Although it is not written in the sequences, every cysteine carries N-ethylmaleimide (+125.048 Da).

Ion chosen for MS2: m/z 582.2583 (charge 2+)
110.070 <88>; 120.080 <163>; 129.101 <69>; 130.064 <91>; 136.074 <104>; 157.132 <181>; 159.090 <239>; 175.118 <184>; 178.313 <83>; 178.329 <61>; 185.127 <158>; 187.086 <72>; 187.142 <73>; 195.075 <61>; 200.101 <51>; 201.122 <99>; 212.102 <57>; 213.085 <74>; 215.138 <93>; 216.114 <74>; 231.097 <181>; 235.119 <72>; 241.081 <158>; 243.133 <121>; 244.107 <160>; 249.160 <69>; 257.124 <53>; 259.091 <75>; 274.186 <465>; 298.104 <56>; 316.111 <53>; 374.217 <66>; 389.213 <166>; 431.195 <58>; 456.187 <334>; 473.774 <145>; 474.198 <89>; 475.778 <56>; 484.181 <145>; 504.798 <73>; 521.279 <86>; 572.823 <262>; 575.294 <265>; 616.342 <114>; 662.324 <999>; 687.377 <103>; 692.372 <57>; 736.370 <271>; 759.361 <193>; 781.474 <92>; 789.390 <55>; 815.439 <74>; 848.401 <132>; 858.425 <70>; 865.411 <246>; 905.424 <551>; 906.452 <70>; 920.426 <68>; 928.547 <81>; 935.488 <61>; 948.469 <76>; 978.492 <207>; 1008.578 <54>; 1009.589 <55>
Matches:
* EEGWSWDVR | 99%
Modified residues: none; Calculated monoisotopic mass: 1162.5043 Da; Precursor error: -2.0 ppm; Cleavages seen: 7 of 8; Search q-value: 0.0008; Neutral mass: 1162.502 Da; Order not fixed by the main ion series: none
Fragment assignments:
ion	m/z
y5	662.324
y7	905.424
y2	274.186
y4	575.294
imm. W	159.090
y1	175.118
a2	231.097
y3	389.213
internal-GW	244.107
b2-H2O	241.081
b4-H2O	484.181
y6	848.401
b2	259.091
internal-GW-CO	216.114
b3-H2O	298.104
b3	316.111

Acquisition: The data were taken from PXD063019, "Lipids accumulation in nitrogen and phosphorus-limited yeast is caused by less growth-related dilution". Species in the dataset: Yarrowia lipolytica and Rhodotorula toruloides. Sample conditions: strain: IFO0880; material: cells; method: label-free data-dependent acquisition, Orbitrap Fusion Lumos. The digesting enzyme was trypsin. Fragmentation by HCD.